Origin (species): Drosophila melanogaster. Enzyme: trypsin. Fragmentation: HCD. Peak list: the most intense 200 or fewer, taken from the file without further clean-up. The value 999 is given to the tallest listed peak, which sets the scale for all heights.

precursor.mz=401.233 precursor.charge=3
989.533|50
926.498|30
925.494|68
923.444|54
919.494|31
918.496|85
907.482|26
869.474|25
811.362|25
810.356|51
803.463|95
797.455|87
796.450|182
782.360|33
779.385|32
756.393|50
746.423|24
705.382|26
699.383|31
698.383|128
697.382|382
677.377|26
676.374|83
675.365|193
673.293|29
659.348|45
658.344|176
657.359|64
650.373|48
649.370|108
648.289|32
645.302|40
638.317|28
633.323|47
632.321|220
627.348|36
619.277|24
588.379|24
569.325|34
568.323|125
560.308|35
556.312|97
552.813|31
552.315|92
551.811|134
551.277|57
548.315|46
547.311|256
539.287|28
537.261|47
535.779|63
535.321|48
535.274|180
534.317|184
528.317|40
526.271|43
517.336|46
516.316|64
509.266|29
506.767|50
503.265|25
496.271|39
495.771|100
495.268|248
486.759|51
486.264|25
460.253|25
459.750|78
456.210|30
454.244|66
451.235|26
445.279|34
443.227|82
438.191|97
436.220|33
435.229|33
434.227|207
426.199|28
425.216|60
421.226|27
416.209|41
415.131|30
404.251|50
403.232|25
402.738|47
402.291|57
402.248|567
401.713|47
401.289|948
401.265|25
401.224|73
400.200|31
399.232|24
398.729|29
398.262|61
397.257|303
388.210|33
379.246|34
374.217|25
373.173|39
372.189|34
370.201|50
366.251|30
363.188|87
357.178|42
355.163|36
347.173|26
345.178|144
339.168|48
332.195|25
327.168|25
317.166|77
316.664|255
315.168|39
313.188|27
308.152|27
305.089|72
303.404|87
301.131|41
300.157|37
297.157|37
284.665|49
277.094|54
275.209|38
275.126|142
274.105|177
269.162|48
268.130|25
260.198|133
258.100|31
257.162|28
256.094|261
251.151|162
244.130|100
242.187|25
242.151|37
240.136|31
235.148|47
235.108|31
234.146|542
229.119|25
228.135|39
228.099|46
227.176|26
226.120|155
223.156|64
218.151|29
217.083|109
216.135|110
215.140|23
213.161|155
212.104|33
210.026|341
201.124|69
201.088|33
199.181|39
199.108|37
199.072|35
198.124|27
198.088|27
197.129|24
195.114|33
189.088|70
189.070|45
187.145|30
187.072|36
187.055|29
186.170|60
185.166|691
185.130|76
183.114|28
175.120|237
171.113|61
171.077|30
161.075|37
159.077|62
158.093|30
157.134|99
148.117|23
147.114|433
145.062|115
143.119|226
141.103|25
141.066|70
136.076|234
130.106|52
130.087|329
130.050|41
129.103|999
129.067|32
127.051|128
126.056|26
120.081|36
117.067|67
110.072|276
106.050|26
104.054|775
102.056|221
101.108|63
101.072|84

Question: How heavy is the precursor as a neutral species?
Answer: It comes to 1200.677 Da, via (m/z − 1.00728) × 3.

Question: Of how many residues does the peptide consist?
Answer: Residue count: 11.

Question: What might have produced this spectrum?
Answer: VLADKQLAESK
Estimated probability: 99%
Competing matches: none

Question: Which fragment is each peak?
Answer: 147.114 (y1), 234.146 (y2), 363.188 (y3), 434.227 (y4), 547.311 (y5), 675.365 (y6), 803.463 (y7), 918.496 (y8), 459.750 (y8²⁺), 989.533 (y9), 495.268 (y9²⁺), 551.811 (y10²⁺), 213.161 (b2), 129.103 (y1-H2O), 130.087 (y1-NH3), 216.135 (y2-H2O), 345.178 (y3-H2O), 657.359 (y6-H2O), 658.344 (y6-NH3), 451.235 (y8-NH3²⁺), 486.264 (y9-H2O²⁺), 486.759 (y9-NH3²⁺), 185.166 (a2), 300.157 (internal-LAD), 313.188 (internal-QLA), 315.168 (internal-ADK), 372.189 (internal-DKQ), 443.227 (internal-ADKQ), 101.072 (imm. Q), 101.108 (imm. K), 102.056 (imm. E), 130.106 (y1-H2O 13C), 148.117 (y1 13C), 186.170 (a2 13C), 235.148 (y2 13C), 435.229 (y4 13C), 460.253 (y8²⁺ 13C), 495.771 (y9²⁺ 13C), 496.271 (y9²⁺ 13C2), 548.315 (y5 13C), 552.315 (y10²⁺ 13C), 552.813 (y10²⁺ 13C2), 659.348 (y6-NH3 13C), 676.374 (y6 13C), 677.377 (y6 13C2), 919.494 (y8 13C)
Probably mixed in: MGSEVYHHLK, 3+, precursor 400.87. Ions: 189.070 (b2), 260.198 (y2), 397.257 (y3), 534.317 (y4), 697.382 (y5), 796.450 (y6), 925.494 (y7)